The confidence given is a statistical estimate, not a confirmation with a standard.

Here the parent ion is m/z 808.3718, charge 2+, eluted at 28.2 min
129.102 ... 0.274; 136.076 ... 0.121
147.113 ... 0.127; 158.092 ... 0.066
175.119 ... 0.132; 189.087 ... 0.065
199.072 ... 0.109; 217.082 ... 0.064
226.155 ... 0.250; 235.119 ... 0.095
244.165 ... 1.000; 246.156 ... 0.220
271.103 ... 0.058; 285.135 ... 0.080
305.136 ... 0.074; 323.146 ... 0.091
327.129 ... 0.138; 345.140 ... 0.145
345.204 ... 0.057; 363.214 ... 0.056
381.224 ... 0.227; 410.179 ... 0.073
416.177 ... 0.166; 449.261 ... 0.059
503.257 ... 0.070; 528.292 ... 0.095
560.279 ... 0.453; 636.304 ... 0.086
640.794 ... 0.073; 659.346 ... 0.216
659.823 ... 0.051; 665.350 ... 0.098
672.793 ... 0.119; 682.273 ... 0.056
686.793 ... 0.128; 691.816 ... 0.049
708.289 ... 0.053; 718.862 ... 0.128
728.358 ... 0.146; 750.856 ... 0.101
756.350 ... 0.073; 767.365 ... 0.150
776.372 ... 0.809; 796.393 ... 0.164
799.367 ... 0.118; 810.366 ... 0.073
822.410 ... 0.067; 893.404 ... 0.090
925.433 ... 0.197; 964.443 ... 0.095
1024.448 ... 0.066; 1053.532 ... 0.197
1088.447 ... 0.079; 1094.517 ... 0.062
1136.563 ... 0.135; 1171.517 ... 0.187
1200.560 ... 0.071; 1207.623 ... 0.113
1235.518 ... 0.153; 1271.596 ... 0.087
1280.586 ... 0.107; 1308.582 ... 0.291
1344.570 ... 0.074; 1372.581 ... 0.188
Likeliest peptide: DTQAM[Oxidation]KEMHFHPK
How sure: 0.99
Calculated monoisotopic mass: 1614.7283 Da
Precursor mass error: +0.5 ppm
Intensity explained: 68%
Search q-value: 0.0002
Protein match: Pyruvate carboxylase, mitochondrial (PC, P11498)
Position in protein: 1091-1103
Species: Homo sapiens
Explained peaks:
129.102 ... 0.274 y1-H2O; 136.076 ... 0.121 unknown
147.113 ... 0.127 y1; 158.092 ... 0.066 unknown
175.119 ... 0.132 unknown; 189.087 ... 0.065 a2
199.072 ... 0.109 b2-H2O; 217.082 ... 0.064 b2
226.155 ... 0.250 y2-H2O; 235.119 ... 0.095 internal-HP
244.165 ... 1.000 y2; 246.156 ... 0.220 unknown
271.103 ... 0.058 unknown; 285.135 ... 0.080 internal-HF
305.136 ... 0.074 unknown; 323.146 ... 0.091 unknown
327.129 ... 0.138 b3-H2O; 345.140 ... 0.145 b3
345.204 ... 0.057 unknown; 363.214 ... 0.056 y3-H2O
381.224 ... 0.227 y3; 410.179 ... 0.073 unknown
416.177 ... 0.166 b4; 449.261 ... 0.059 unknown
503.257 ... 0.070 unknown; 528.292 ... 0.095 y4
560.279 ... 0.453 unknown; 636.304 ... 0.086 y10^2
640.794 ... 0.073 unknown; 659.346 ... 0.216 unknown
659.823 ... 0.051 unknown; 665.350 ... 0.098 y5
672.793 ... 0.119 unknown; 682.273 ... 0.056 unknown
686.793 ... 0.128 b11^2; 691.816 ... 0.049 y11-NH3^2
708.289 ... 0.053 unknown; 718.862 ... 0.128 y12-CH4SO^2
728.358 ... 0.146 unknown; 750.856 ... 0.101 y12^2
756.350 ... 0.073 b7-CH4SO; 767.365 ... 0.150 unknown
776.372 ... 0.809 p-CH4SO^2; 796.393 ... 0.164 y6
799.367 ... 0.118 p-H2O^2; 810.366 ... 0.073 unknown
822.410 ... 0.067 unknown; 893.404 ... 0.090 unknown
925.433 ... 0.197 y7; 964.443 ... 0.095 unknown
1024.448 ... 0.066 b9-CH4SO; 1053.532 ... 0.197 y8
1088.447 ... 0.079 b9; 1094.517 ... 0.062 unknown
1136.563 ... 0.135 y9-CH4SO; 1171.517 ... 0.187 b10-CH4SO
1200.560 ... 0.071 y9; 1207.623 ... 0.113 unknown
1235.518 ... 0.153 b10; 1271.596 ... 0.087 y10
1280.586 ... 0.107 unknown; 1308.582 ... 0.291 b11-CH4SO
1344.570 ... 0.074 unknown; 1372.581 ... 0.188 b11

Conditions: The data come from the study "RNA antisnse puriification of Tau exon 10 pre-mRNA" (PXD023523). The sample under study is from Homo sapiens. Sample conditions: strain: SH-SY5Y; material: cells; genotype: stably expressing Tau minigene; treatment: GAPDH mRNA probe pull-down (control); extract: RNA antisense purification after UV crosslinking. Digestion was done with trypsin. Which instrument and fragmentation? Q Exactive HF and HCD.